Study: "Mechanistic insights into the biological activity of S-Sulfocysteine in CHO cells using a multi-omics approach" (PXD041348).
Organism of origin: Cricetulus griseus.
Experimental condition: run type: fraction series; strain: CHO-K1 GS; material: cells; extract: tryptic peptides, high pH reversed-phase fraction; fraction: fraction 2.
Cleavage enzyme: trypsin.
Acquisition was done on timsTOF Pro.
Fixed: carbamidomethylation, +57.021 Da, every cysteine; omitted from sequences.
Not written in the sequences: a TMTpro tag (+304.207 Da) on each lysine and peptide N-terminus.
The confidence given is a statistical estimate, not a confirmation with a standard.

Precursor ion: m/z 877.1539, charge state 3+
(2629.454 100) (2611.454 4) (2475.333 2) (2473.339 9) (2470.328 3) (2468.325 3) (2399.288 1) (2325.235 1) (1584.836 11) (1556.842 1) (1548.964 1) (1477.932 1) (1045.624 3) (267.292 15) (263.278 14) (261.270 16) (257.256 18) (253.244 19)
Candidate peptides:
* SESQESEAKPAPTEVK: 60%
Observed mass: 2628.440 Da
Assignments:
ion	m/z
y7	1045.62
y8	1477.93
y9	1548.96
a9	1556.84
b9	1584.84
parent	2629.45